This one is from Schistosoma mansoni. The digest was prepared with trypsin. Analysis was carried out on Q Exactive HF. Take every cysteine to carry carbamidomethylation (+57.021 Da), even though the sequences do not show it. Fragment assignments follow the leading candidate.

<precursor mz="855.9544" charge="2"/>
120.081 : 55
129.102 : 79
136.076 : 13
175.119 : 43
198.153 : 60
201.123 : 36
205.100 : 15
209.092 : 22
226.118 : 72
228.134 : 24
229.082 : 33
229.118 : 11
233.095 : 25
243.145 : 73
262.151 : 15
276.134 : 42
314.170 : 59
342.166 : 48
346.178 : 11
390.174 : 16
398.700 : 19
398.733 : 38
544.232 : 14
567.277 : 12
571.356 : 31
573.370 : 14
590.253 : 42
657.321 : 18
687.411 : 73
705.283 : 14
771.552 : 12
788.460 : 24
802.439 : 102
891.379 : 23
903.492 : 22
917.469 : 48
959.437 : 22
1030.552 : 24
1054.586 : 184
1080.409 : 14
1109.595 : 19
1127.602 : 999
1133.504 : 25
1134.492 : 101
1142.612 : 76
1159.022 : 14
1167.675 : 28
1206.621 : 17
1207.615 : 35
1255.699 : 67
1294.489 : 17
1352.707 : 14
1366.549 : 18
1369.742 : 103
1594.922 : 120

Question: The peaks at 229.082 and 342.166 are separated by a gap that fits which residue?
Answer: The difference is 113.084, which corresponds to leucine or isoleucine (L/I), residue mass 113.084.

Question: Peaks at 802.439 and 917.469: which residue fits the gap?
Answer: The spacing of 115.030 matches aspartate (D), whose residue mass is 115.027.

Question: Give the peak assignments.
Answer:
y(1): 175.12
int(IS): 201.12
int(IN): 228.13
b(2): 229.08
int(DI): 229.12
int(NK): 243.15
y(2): 262.15
a(3): 314.17
b(3): 342.17
b(5)-NH3: 567.28
y(5): 573.37
y(6): 687.41
y(7): 802.44
y(8): 917.47
y(9): 1030.55
y(10)-H2O: 1109.60
y(10): 1127.60
y(11): 1255.70
y(12)-NH3: 1352.71
y(12): 1369.74

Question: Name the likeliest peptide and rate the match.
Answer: [Acetyl]-ADINKPLDDNVVISR, probability 0.99

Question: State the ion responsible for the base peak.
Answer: The peak at m/z 1127.602 is assigned to y(10), which represents the last 10 residues (PLDDNVVISR), charge 1+.

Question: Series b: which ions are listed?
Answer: b2 and b3.

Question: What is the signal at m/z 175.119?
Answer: The peak at m/z 175.119 belongs to y(1), i.e. the last residue (R), charge 1+.

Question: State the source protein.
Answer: Solute carrier family 12 member 9 (A0A3Q0KQ34), residues 2 to 16.